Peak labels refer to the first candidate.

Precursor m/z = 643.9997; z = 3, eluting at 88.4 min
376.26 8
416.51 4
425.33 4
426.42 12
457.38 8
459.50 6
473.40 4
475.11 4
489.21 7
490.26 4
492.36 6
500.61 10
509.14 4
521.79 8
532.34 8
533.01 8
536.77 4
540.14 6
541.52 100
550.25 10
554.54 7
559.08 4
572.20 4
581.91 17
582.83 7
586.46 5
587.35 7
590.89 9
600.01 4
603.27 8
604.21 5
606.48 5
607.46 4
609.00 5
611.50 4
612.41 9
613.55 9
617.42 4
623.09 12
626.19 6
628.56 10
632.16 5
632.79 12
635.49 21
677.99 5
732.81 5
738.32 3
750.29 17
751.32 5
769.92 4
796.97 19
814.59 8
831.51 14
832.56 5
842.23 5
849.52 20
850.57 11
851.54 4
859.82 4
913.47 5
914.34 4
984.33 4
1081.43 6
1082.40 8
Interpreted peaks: y4 489.21, y5 603.27, y7 913.47, y8 984.33, y9 1081.43, y9^2+ 541.52, b8 849.52, b8^2+ 425.33, b15^2+ 814.59, y9-H2O^2+ 532.34, b8-H2O 831.51, b11-H2O^2+ or y10-H2O^2+ 581.91, y10^2+ or b11^2+ 590.89, y6 or b7 750.29, b8-H2O isotope 832.56, b8 isotope 850.57
ID: VEHAVITVPAYFNDAQR, confident, 99%
Mods: none | Formula: C87H132N24O26 | Calculated monoisotopic mass: 1928.9745 Da | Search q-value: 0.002 | Source protein: Luminal-binding protein 4 (PAPYR_3039, A0ABQ8UTB7) | Measured neutral mass: 1928.977 Da | Order not shown by the fragments: V1-V8, Y11-F12, D14-A15, Q16-R17

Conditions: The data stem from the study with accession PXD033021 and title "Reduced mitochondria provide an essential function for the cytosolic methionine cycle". This sample is of Paratrimastix pyriformis origin. Recorded for this sample: material: cells; tmt channels: differential centrifugation subcellular fractions (LOPIT). Digestion protease: trypsin. Instrument: Orbitrap Fusion, CID. Expect fragment mass errors of up to 0.5 m/z.